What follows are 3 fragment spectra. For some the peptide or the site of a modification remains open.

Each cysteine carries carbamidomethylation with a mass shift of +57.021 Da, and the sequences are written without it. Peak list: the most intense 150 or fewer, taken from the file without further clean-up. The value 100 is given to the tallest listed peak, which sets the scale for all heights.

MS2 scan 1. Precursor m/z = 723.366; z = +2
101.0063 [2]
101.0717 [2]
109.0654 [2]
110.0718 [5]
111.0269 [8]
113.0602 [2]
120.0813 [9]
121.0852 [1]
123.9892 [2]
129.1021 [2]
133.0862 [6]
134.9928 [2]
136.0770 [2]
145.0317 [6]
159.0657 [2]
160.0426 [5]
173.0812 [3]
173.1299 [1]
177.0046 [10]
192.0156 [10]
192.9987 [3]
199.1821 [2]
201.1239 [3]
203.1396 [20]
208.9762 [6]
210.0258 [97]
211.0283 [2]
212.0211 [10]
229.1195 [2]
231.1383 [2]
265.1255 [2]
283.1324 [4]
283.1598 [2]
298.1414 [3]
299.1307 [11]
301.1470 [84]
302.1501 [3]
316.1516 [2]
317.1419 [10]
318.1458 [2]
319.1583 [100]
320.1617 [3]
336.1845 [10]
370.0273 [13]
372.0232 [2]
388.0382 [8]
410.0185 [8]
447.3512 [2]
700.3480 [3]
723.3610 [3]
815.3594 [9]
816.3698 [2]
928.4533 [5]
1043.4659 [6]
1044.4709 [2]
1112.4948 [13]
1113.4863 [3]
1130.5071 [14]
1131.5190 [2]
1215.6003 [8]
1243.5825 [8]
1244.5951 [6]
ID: no confident match

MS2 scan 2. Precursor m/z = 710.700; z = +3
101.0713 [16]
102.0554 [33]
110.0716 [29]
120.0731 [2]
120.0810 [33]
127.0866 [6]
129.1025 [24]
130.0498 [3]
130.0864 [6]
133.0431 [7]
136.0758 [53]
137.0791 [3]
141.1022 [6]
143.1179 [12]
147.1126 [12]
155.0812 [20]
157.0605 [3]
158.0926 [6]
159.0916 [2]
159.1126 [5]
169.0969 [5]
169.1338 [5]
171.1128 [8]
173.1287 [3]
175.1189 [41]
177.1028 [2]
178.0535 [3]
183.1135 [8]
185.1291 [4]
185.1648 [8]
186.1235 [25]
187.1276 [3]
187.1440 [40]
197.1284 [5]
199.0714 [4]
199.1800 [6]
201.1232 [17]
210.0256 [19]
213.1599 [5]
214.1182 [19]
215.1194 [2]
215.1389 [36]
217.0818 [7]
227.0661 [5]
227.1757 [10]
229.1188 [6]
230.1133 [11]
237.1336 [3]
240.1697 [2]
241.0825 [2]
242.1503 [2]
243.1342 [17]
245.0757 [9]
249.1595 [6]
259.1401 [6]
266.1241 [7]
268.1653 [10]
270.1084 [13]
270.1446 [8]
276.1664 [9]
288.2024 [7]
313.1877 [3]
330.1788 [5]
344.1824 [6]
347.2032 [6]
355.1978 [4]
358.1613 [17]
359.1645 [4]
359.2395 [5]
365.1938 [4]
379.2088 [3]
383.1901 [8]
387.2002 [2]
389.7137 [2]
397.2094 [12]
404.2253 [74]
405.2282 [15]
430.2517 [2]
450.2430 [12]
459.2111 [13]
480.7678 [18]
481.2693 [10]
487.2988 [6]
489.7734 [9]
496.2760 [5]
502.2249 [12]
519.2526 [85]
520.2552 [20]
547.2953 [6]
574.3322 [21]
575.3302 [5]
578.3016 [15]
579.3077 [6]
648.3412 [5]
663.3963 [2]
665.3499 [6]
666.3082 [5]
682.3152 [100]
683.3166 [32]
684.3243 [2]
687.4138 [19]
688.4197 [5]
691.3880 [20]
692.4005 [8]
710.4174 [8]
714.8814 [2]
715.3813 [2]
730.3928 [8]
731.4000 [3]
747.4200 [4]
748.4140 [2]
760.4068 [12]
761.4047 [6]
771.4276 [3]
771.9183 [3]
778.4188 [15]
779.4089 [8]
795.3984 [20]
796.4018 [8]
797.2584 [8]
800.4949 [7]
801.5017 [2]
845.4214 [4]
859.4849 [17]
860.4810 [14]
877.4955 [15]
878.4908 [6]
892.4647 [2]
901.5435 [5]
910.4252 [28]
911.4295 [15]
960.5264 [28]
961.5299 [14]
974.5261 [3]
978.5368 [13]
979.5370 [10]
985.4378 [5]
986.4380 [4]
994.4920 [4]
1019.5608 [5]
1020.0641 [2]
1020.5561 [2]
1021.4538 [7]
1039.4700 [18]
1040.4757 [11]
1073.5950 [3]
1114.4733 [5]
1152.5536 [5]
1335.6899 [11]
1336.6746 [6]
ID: not identified

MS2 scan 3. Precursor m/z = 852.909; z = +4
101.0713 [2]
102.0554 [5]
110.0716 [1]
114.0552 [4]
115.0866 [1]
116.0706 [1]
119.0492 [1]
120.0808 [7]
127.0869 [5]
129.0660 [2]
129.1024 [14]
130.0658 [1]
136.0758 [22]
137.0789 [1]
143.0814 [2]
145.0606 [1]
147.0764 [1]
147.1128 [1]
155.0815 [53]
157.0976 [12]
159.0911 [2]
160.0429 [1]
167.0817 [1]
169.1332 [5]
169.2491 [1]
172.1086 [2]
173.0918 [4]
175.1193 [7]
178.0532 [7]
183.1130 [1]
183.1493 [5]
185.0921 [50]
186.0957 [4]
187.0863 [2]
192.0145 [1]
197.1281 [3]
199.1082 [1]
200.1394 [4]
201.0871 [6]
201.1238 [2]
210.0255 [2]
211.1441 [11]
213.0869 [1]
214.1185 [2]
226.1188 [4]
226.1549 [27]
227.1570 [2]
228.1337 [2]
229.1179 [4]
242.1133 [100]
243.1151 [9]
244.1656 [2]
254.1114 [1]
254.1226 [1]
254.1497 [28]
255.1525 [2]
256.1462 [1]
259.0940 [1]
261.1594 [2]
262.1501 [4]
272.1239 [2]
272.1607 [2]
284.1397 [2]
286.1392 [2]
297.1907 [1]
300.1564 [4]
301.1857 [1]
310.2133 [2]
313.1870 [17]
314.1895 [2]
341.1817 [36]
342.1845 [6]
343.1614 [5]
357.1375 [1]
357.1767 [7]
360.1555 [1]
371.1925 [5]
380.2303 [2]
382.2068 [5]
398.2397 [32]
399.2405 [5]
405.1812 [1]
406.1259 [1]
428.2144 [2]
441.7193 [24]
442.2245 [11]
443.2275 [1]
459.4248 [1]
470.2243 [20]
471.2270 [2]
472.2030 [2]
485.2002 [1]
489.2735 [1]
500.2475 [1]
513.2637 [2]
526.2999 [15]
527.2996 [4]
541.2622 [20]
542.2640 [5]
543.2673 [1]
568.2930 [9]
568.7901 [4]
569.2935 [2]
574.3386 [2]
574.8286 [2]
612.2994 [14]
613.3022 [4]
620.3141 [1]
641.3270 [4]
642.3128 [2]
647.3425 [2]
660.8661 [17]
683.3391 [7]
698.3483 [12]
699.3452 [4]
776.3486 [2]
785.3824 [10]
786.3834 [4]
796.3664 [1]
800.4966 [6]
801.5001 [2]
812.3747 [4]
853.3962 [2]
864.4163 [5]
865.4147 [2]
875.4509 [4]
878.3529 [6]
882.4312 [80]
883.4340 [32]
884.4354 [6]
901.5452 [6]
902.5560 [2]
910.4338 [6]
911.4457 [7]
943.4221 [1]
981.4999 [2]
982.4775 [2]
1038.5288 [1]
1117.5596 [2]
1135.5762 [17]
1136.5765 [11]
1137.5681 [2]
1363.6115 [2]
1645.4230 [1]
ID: no confident match

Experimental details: Taxon: Homo sapiens. Sample details: strain: HEK293T; material: cell lysate; genotype: transient expression of GFP-TLNRD1; treatment: GFP-TLNRD1 bait; medium: DMEM with 10% fetal bovine serum; extract: GFP-Trap pulldown. Protein digestion was performed with trypsin. Instrument and fragmentation method: Orbitrap Fusion Lumos, HCD.